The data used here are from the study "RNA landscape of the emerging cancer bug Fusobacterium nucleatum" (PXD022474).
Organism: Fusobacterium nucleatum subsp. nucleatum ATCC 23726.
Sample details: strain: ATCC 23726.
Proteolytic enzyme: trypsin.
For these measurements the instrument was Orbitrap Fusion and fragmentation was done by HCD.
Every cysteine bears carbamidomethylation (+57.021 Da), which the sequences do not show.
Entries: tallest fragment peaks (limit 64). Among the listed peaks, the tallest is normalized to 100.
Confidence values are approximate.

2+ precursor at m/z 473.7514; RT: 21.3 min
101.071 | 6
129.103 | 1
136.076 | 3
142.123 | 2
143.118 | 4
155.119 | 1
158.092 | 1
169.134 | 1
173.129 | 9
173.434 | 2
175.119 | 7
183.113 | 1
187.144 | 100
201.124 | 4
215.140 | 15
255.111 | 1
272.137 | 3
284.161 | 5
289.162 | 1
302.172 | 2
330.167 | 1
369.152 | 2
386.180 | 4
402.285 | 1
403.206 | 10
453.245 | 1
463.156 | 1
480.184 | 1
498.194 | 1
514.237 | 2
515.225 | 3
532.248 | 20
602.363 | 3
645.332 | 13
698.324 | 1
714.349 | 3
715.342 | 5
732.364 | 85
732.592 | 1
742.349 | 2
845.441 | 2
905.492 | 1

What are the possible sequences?
1. TLSIENNR [99%]

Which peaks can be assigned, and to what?
175.119 -> y1+, 289.162 -> y2+, 403.206 -> y3+, 532.248 -> y4+, 645.332 -> y5+, 732.364 -> y6+, 845.441 -> y7+, 215.140 -> b2+, 302.172 -> b3+, 158.092 -> y1-NH3+, 272.137 -> y2-NH3+, 386.180 -> y3-NH3+, 514.237 -> y4-H2O+, 515.225 -> y4-NH3+, 714.349 -> y6-H2O+, 715.342 -> y6-NH3+, 284.161 -> b3-H2O+, 187.144 -> a2+, 173.129 -> internal-LS-CO, 183.113 -> internal-LS-H2O, 201.124 -> internal-LS, 330.167 -> internal-SIE

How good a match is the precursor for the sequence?
m/z calculated: 473.7513. Resulting error: +0.3 ppm.